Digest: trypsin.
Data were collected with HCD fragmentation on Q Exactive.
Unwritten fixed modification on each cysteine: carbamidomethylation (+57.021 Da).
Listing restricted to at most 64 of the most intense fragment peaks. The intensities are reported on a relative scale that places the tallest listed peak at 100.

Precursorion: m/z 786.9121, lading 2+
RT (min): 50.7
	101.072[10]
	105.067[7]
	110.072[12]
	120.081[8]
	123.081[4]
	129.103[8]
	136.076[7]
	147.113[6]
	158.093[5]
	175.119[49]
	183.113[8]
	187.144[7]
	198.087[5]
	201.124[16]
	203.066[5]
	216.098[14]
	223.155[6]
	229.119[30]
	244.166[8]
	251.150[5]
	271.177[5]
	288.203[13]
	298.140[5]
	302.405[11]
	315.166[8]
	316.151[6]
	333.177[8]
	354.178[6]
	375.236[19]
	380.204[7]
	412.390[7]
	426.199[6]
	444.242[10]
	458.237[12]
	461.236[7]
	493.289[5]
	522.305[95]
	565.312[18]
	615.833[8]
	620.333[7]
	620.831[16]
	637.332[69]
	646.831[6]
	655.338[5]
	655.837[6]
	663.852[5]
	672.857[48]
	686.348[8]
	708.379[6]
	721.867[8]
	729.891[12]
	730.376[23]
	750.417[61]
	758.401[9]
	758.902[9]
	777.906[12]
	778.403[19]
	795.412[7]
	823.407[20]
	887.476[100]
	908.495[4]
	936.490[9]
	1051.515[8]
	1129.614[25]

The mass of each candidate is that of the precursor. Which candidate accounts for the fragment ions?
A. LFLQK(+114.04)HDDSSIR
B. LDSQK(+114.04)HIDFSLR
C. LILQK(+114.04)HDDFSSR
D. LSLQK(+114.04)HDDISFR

B, sequence LDSQK(+114.04)HIDFSLR.

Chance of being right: 0.99
Fragment annotation:
- 887.476: y7
- 522.305: y4
- 637.332: y5
- 750.417: y6
- 175.119: y1
- 672.857: y10²⁺
- 229.119: b2
- 1129.614: y8
- 730.376: y11²⁺
- 823.407: b6
- 778.403: parent-NH3²⁺
- 375.236: y3
- 565.312: y8²⁺
- 201.124: a2
- 620.831: y9-NH3²⁺
- 216.098: SQ internal
- 288.203: y2
- 458.237: SQK(+114.04) internal
- 110.072: imm H
- 777.906: parent-H2O²⁺
- 444.242: y7²⁺
- 101.072: imm Q
- 936.490: b7
- 120.081: imm F
- 1051.515: b8
- 686.348: b5
- 380.204: K(+114.04)H internal
- 795.412: a6
- 620.333: y9-H2O²⁺
- 316.151: b3
- 426.199: b4-H2O
- 223.155: HI-CO internal
- 251.150: HI internal
- 493.289: K(+114.04)HI internal
- 298.140: b3-H2O
- 158.093: y1-NH3
- 663.852: y10-H2O²⁺
- 203.066: DS internal
- 271.177: y2-NH3
- 198.087: SQ-H2O internal
- 908.495: a7